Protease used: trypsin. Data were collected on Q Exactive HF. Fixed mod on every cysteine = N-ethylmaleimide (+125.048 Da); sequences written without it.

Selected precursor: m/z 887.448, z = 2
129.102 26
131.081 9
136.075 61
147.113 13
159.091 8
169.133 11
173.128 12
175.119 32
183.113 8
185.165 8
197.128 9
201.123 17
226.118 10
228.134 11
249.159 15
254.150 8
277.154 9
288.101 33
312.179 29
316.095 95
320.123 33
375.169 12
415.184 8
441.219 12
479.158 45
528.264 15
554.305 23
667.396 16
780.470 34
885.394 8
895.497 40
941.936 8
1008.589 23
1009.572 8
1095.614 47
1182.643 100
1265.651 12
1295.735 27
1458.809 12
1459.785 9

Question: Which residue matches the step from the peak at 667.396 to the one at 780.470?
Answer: The interval measures 113.074 and matches leucine or isoleucine (L/I), residue mass 113.084.

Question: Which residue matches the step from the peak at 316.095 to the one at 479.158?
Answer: A gap of 163.063 fits tyrosine (Y), residue mass 163.063.

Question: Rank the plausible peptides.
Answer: SCYLSSLDLLLEHR
Reliability: 99%

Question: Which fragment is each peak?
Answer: 175.119 [y1]; 312.179 [y2]; 441.219 [y3]; 554.305 [y4]; 667.396 [y5]; 780.470 [y6]; 895.497 [y7]; 1008.589 [y8]; 1095.614 [y9]; 1182.643 [y10]; 1295.735 [y11]; 1458.809 [y12]; 316.095 [b2]; 479.158 [b3]; 288.101 [a2]; 173.128 [internal LS-CO]; 183.113 [internal LS-H2O]; 201.123 [internal LS]; 249.159 [internal YL-CO]; 277.154 [internal YL]; 136.075 [imm(Y)]

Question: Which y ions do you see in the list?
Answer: y1, y2, y3, y4, y5, y6, y7, y8, y9, y10, y11 and y12.

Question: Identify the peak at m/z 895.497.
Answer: Identity of m/z 895.497: y7 - the last 7 residues (DLLLEHR), charge 1+.